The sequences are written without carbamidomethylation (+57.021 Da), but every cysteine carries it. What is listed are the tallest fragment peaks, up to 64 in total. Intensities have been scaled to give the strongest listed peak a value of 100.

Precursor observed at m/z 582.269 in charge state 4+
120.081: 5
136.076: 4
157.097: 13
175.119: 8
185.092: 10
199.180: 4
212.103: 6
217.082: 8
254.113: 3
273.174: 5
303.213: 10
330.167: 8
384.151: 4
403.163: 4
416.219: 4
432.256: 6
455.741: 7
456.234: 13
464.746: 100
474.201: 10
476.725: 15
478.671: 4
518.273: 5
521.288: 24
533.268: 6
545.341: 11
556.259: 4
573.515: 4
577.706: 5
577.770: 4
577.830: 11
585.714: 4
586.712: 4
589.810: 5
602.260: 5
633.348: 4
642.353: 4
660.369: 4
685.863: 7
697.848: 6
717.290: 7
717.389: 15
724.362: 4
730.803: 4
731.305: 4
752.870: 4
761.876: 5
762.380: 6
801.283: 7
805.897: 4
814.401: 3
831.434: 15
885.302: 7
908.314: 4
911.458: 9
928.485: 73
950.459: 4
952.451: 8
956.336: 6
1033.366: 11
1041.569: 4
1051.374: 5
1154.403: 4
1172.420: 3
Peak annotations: none
Proposed peptides: unknown

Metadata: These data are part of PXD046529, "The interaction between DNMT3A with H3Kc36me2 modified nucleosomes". The sample derives from Homo sapiens. Cross-linking mass spectrometry of recombinant DNMT3A1 (residues 1-427) bound to H3Kc36me2-modified nucleosomes, to map the interfaces between the methyltransferase and the nucleosome. All runs come from one cross-linked complex and are repeat injections or replicates, with no condition groups. Conditions of this sample: material: recombinant DNMT3A1 (1-427) in complex with H3Kc36me2 nucleosomes; treatment: EDC/sulfo-NHS cross-linking; extract: gel bands above DNMT3A1 1-427, tryptic digest. Enzyme used for proteolysis: trypsin. Source instrument: Orbitrap Fusion Lumos.